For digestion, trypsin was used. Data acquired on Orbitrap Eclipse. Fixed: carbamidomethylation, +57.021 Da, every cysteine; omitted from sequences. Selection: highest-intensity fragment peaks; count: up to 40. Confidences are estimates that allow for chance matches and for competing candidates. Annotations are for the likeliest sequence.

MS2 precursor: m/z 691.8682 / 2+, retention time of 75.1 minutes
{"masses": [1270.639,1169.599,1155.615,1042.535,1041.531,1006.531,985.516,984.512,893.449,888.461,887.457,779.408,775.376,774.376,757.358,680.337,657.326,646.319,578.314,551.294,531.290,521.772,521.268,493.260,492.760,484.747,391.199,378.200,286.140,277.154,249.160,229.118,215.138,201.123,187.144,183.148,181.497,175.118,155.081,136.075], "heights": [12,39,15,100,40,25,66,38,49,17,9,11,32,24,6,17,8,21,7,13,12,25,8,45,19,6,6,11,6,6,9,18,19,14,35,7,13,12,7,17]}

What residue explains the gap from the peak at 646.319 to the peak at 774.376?
Gap: 128.057 | Match: glutamine (Q) | Residue mass: 128.059

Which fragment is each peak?
m/z 175.118: y1
m/z 531.290: y4
m/z 646.319: y5
m/z 774.376: y6
m/z 887.457: y7
m/z 984.512: y8
m/z 492.760: y8^2
m/z 1041.531: y9
m/z 521.268: y9^2
m/z 229.118: b2
m/z 757.358: y6-NH3
m/z 201.123: a2
m/z 286.140: internal DIG

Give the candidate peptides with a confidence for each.
LDIGPLQDNLER 0.99

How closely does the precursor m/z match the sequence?
That is an error of +1.2 ppm, since the calculated m/z is 691.8673.

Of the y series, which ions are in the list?
y1, y4, y5, y6, y7, y8 and y9.

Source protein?
Kelch motif protein (TGME49_319340, A0A125YGF7), residues 115 to 126.